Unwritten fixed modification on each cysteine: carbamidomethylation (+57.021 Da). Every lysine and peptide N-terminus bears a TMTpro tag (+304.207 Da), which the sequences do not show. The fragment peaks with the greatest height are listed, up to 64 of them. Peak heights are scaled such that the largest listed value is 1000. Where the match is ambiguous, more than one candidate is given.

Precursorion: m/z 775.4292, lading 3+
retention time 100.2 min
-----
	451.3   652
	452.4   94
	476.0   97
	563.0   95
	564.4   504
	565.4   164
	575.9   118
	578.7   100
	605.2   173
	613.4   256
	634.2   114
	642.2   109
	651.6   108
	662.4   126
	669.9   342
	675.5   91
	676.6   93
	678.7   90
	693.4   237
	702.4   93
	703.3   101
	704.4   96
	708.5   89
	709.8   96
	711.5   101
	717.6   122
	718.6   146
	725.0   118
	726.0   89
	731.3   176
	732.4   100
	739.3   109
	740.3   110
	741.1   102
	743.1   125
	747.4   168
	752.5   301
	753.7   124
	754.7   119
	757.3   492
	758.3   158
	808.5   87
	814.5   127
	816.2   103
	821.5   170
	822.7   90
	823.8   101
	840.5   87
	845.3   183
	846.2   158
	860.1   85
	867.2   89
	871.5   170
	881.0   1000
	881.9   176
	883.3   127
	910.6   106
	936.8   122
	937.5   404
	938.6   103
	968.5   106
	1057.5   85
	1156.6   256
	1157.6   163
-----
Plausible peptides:
  ISFEEFVSLM(ox)QELK (confident)
Formula: C94[13C]14H172N18[15N]4O31S
Theoretical neutral mass: 2323.2631 Da
Intensity explained: 42%
Bonds covered: 7 of 13
Organism: Homo sapiens
Measured neutral mass: 2323.266 Da
Order not shown by the fragments: I1-F6, S8-L9
Peak labels: y1 = 451.3 | y2 = 564.4 | y3 = 693.4 | y4 = 821.5 | y5 = 968.5 | b6 = 1057.5 | b7 = 1156.6 | b10++ = 752.5 | b12++ = 881.0 | b13++ = 937.5 | b9-H2O++ = 669.9 | y12++ or b5 = 910.6 | y1 isotope = 452.4 | y2 isotope = 565.4 | b7 isotope = 1157.6

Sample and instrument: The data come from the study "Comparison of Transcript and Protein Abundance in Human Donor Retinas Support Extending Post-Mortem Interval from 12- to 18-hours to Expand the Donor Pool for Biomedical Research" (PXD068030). Species: Homo sapiens. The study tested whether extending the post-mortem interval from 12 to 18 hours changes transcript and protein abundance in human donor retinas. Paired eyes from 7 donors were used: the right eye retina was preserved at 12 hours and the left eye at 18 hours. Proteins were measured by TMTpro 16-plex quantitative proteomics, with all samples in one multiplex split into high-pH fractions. enzyme=trypsin. Which instrument and fragmentation? Orbitrap Eclipse and CID. Expect fragment mass errors of up to 0.5 m/z.